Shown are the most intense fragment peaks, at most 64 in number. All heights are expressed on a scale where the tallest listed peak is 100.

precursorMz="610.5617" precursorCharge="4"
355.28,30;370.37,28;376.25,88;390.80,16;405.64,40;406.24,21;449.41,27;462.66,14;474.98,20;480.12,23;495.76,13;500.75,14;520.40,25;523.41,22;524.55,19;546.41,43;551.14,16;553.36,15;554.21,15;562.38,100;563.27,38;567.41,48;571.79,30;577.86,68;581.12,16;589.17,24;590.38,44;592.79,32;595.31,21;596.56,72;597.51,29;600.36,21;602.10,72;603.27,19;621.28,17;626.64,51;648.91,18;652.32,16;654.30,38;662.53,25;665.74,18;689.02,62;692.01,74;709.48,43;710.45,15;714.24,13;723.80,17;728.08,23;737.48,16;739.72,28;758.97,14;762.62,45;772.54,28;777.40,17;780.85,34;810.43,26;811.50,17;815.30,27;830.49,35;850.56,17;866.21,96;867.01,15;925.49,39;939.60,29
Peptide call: [TMT6plex]-EPGLLASC[Carbamidomethyl]SDDGEVAFWK[TMT6plex] - very strong
Modified residues: a TMT 6/10/11-plex tag on the N-terminus, carbamidomethylation on C8 and a TMT 6/10/11-plex tag on K18
Molecular formula: C103[13C]8H169N23[15N]2O34S
Monoisotopic mass: 2438.2194 Da
Bonds covered: 7 of 17
Protein match: Probable cytosolic iron-sulfur protein assembly protein CIAO1 (CIAO1, O76071)
Location: 315-332
Organism: Homo sapiens
Measured neutral mass: 2438.218 Da
Residues whose order the peaks leave open: E1-A6, S7-C8, S9-E13
Annotated peaks:
355.28,30 unassigned;370.37,28 unassigned;376.25,88 y1+;390.80,16 unassigned;405.64,40 unassigned;406.24,21 unassigned;449.41,27 unassigned;462.66,14 unassigned;474.98,20 unassigned;480.12,23 unassigned;495.76,13 unassigned;500.75,14 unassigned;520.40,25 unassigned;523.41,22 unassigned;524.55,19 unassigned;546.41,43 unassigned;551.14,16 unassigned;553.36,15 unassigned;554.21,15 unassigned;562.38,100 y2+;563.27,38 y2+ 13C;567.41,48 unassigned;571.79,30 unassigned;577.86,68 unassigned;581.12,16 unassigned;589.17,24 unassigned;590.38,44 unassigned;592.79,32 unassigned;595.31,21 unassigned;596.56,72 unassigned;597.51,29 unassigned;600.36,21 unassigned;602.10,72 unassigned;603.27,19 unassigned;621.28,17 unassigned;626.64,51 unassigned;648.91,18 unassigned;652.32,16 unassigned;654.30,38 unassigned;662.53,25 unassigned;665.74,18 unassigned;689.02,62 unassigned;692.01,74 y10++;709.48,43 y3+;710.45,15 y3+ 13C;714.24,13 unassigned;723.80,17 unassigned;728.08,23 unassigned;737.48,16 unassigned;739.72,28 unassigned;758.97,14 unassigned;762.62,45 unassigned;772.54,28 unassigned;777.40,17 unassigned;780.85,34 b13++;810.43,26 b6+;811.50,17 b6+ 13C;815.30,27 unassigned;830.49,35 b14++;850.56,17 unassigned;866.21,96 b15++;867.01,15 unassigned;925.49,39 unassigned;939.60,29 b16++

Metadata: The analysed material came from Homo sapiens. The sample: fraction: 2. Digestion enzyme: trypsin. The instrument was Orbitrap Fusion Lumos, and the fragmentation method was CID. Fragment tolerance: 0.5 m/z.